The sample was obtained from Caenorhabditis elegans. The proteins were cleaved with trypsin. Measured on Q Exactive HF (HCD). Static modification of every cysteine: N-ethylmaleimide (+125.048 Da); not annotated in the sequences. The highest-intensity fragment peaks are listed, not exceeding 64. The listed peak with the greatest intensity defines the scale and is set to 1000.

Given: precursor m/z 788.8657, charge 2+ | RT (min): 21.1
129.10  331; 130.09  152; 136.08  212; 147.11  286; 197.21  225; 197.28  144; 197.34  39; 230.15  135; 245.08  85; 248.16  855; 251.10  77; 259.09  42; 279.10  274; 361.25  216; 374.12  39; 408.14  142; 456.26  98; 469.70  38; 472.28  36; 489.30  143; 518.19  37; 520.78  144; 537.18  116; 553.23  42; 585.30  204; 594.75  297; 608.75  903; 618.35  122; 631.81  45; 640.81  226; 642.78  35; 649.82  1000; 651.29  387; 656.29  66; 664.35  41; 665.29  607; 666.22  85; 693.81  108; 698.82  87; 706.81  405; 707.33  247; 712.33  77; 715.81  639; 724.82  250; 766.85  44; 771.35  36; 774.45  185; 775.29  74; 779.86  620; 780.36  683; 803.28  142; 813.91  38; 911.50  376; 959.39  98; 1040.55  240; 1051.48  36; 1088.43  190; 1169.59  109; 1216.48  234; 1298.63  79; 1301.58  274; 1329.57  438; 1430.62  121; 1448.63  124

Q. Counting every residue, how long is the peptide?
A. Residues: 12.

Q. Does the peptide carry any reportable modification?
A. No, none.

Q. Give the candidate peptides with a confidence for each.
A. YDEEEHREQITK
P(correct): 99%

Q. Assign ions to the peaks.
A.
147.11: y1
248.16: y2
361.25: y3
489.30: y4
618.35: y5
774.45: y6
911.50: y7
456.26: y7++
1040.55: y8
520.78: y8++
1169.59: y9
585.30: y9++
1298.63: y10
649.82: y10++
707.33: y11++
279.10: b2
408.14: b3
537.18: b4
666.22: b5
803.28: b6
959.39: b7
1088.43: b8
1216.48: b9
608.75: b9++
1329.57: b10
665.29: b10++
1430.62: b11
715.81: b11++
129.10: y1-H2O
130.09: y1-NH3
230.15: y2-H2O
472.28: y4-NH3
640.81: y10-H2O++
698.82: y11-NH3++
656.29: b10-H2O++
706.81: b11-H2O++
251.10: a2
775.29: a6
1301.58: a10
779.86: precursor-H2O++
780.36: precursor-NH3++
245.08: internal DE
259.09: internal EE
374.12: internal DEE
136.08: imm Y

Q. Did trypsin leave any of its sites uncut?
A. 1 altogether: after R7.

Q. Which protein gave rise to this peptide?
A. Vitellogenin-6 (vit-6, P18948), residues 1089 to 1100.

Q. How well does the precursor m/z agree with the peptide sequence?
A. The calculated value is m/z 788.8655, and the resulting error is +0.2 ppm.

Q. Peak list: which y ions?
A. y1, y2, y3, y4, y5, y6, y7, y8, y9, y10 and y11.